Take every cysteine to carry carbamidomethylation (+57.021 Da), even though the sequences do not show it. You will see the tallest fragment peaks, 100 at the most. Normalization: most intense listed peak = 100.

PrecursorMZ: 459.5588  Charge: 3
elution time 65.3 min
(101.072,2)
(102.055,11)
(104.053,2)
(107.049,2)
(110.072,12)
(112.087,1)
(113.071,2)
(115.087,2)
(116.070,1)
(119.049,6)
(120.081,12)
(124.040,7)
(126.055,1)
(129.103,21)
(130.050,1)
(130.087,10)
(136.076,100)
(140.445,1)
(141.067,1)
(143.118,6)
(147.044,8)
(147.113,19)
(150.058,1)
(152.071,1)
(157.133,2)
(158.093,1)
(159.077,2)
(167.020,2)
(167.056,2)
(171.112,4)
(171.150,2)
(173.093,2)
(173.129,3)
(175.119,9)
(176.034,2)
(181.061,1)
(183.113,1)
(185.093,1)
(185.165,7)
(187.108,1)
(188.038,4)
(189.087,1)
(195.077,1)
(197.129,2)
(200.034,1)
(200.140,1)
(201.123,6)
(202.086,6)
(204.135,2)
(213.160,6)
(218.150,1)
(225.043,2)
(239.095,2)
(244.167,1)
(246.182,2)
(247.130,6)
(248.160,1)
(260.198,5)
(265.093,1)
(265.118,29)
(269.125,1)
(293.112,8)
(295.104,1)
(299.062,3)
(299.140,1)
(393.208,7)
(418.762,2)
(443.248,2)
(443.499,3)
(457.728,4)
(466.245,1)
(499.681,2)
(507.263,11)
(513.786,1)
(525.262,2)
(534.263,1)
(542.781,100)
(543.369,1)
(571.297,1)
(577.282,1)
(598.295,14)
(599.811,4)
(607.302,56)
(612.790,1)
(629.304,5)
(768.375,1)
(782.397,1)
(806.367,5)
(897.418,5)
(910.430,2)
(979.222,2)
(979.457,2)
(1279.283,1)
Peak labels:
175.119,y1 +R
466.245,y3 +YQ
629.304,y4 +Y
393.208,y5^2+ +R
457.728,y6^2+ +E
507.263,y7^2+ +V
542.781,y8^2+ +A
607.302,y9^2+ +E
293.112,b2 +YE
158.093,y1-NH3
768.375,y5-NH3
897.418,y6-NH3
534.263,y8-NH3^2+
598.295,y9-H2O^2+
265.118,a2
143.118,internal-AV-CO
171.112,internal-AV
101.072,imm Q
102.055,imm E
112.087,imm R-NH3
136.076,imm Y
First choice: YEAVERYYQR
Probability: 99%
Mods: none
Calculated mass: 1375.6521 Da
Matched intensity: 62%
Protein match: Kinesin light chain 4 (KLC4, Q9NSK0)
Observed mass: 1375.655 Da
Residues the ladder does not order: Y8-Q9

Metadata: Biological source: Homo sapiens. Sample details: method: Q Exactive, LC-MS/MS. The enzyme used for digestion was trypsin. Fragmentation: HCD.